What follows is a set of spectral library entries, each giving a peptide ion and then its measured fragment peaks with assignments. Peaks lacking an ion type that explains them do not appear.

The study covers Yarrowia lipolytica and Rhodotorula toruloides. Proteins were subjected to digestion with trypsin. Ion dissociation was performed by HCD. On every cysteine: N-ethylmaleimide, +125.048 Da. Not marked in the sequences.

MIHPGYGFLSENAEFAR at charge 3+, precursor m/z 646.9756
-----
110.0704,14 (imm. H);
120.0798,28 (imm. F);
136.0747,17 (imm. Y);
175.1179,13 (y1);
201.1223,9 (internal LS);
217.0802,13 (internal SE);
217.1355,8 (a2);
246.1553,8 (y2);
382.1903,21 (b3);
393.2238,30 (y3);
452.2130,13 (b8++);
522.2648,49 (y4);
552.2687,10 (b10++);
593.3036,35 (y5);
690.3204,12 (y6-NH3);
707.3478,66 (y6);
709.3356,9 (b13++);
756.3504,27 (b7);
779.3671,10 (y14++);
836.3897,40 (y7);
903.4160,100 (b8);
906.3954,27 (y8-NH3);
923.4203,91 (y8);
988.5037,9 (a9);
1016.4993,44 (b9);
1036.4954,12 (y9);
1085.5149,11 (b10-H2O);
1103.5320,10 (b10);
1232.5737,9 (b11)
-----
Confidence: 99%

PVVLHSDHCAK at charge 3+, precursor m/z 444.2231
-----
110.0703,45 (imm. H);
129.1012,21 (y1-H2O);
130.0852,13 (y1-NH3);
147.1116,17 (y1);
169.1323,100 (a2);
171.1480,18 (internal VV-CO);
197.1273,38 (b2);
199.1429,16 (internal VV);
218.1487,8 (y2);
251.1490,12 (internal LH);
273.6726,15 (b5++);
296.1957,27 (b3);
340.1238,10 (internal HSD);
350.2177,12 (internal VLH);
393.1643,11 (y6++);
409.2789,10 (b4);
438.2192,32 (prec-H2O+++);
446.2052,18 (y3);
452.6889,32 (y7-H2O++);
461.6941,94 (y7++);
509.2315,19 (y8-H2O++);
518.2365,50 (y8++);
557.2601,8 (b9++);
558.7655,20 (y9-H2O++);
567.7704,91 (y9++);
583.2645,32 (y4);
608.2994,18 (y10-H2O++);
617.3046,75 (y10++);
698.2912,14 (y5);
767.3124,10 (y6-H2O);
785.3231,74 (y6);
904.3727,12 (y7-H2O);
922.3810,41 (y7);
1035.4652,20 (y8)
-----
Confidence: 99%

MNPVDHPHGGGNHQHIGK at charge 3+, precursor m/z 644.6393
-----
110.0706,3 (imm. H);
204.1339,4 (y2);
218.0947,4 (a2);
229.0635,9 (b2-NH3);
246.0902,23 (b2);
312.1560,3 (internal PVD);
317.2182,4 (y3);
449.2131,3 (internal PVDH);
454.2800,3 (y4);
502.7523,3 (y10++);
562.9447,64 (y16+++);
571.2776,4 (y11++);
600.9579,11 (y17+++);
619.8115,10 (y12++);
638.9656,11 (prec-NH3+++);
688.3408,12 (y13++);
745.8541,9 (y14++);
795.3891,7 (y15++);
834.9076,8 (y16-H2O++);
835.4022,11 (y16-NH3++);
843.9128,100 (y16++);
900.9377,11 (y17++);
1004.4933,5 (y10);
1238.6115,7 (y12)
-----
Confidence: 99%